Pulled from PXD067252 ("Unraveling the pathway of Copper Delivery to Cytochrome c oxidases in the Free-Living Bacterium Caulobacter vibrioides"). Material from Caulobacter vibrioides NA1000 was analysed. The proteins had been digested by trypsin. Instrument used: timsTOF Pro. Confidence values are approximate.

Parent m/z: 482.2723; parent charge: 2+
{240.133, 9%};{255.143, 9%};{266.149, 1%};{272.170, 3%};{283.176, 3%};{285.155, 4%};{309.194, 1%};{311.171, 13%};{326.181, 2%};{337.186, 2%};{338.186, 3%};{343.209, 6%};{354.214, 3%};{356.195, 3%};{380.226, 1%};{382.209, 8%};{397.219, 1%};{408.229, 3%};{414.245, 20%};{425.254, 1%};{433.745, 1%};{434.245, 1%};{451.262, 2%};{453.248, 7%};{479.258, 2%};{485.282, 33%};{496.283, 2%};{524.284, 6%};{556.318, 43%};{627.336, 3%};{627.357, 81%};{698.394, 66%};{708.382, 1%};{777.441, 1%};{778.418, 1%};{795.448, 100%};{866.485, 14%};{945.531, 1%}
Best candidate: PAPAAAAAAPR
ID confidence: confident
Alternatives: n/a
PTMs: none; Molecular formula: C42H70N14O12; Mass error: +0.3 ppm; Intensity explained: 94%; Backbone bonds with an ion: 9 of 10; Protein match: Dihydrolipoyllysine-residue succinyltransferase component of 2-oxoglutarate dehydrogenase complex (sucB, A0A0H3C529); Residues: 157-167; Protein's organism: Caulobacter vibrioides; Measured neutral mass: 962.530 Da; Residues the ladder does not order: P10-R11
Fragment matches: 240.133: int(APA), 255.143: y2-NH3+, 266.149: b3+, 272.170: y2+, 285.155: int(AAAA), 309.194: a4+, 311.171: int(APAA), 326.181: y3-NH3+, 337.186: b4+, 343.209: y3+, 380.226: a5+, 382.209: int(PAAAA), 397.219: y4-NH3+, 408.229: b5+, 414.245: y4+, 433.745: y10++, 453.248: int(PAAAAA), 479.258: b6+, 485.282: y5+, 556.318: y6+, 627.357: y7+, 698.394: y8+, 778.418: y9-NH3+, 795.448: y9+, 866.485: y10+